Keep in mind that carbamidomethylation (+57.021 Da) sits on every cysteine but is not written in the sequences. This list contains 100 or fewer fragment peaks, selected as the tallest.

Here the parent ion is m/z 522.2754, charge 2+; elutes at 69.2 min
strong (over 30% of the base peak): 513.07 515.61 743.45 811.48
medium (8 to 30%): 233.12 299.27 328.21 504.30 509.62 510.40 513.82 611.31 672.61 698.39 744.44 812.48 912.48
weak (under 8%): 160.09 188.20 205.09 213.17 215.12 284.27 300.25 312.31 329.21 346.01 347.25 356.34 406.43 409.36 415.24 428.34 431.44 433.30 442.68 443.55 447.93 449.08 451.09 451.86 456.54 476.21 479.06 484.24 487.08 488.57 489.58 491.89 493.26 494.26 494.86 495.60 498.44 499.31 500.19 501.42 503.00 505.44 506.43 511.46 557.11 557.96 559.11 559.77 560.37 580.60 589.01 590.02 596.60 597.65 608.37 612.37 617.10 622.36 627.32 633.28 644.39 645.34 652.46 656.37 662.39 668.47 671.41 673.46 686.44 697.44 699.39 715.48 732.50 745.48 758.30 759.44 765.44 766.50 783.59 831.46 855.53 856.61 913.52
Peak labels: 611.31 is y5 | 698.39 is y6 +S | 811.48 is y7 +L | 912.48 is y8 +T | 233.12 is b2 +MT | 433.30 is b4 +LS | 215.12 is b2-18 | 328.21 is b3-18 | 415.24 is b4-18 | 205.09 is a2 | 513.07 is parent-18^2+ | 612.37 is y5 M+1 | 699.39 is y6 M+1 | 812.48 is y7 M+1 | 913.52 is y8 M+1
Proposed peptide: MTLSTYSLK
Assignment confidence: very high, 99%
Formula: C46H78N10O15S | Theoretical neutral mass: 1042.5369 Da | Error: -0.6 ppm | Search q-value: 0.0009

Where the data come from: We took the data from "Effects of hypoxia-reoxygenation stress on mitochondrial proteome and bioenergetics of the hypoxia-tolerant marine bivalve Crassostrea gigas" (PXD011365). This one is from Magallana gigas. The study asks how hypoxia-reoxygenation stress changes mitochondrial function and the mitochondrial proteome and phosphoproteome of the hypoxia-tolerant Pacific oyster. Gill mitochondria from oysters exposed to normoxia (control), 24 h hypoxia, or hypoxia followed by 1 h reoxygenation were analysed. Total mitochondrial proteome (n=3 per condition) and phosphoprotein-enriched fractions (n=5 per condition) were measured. The sample: material: gill mitochondria; extract: phosphoprotein-enriched mitochondrial proteins. The enzyme used for digestion was trypsin. Fragmentation technique: CID. Fragments were measured at unit resolution, so match them within 0.5 m/z.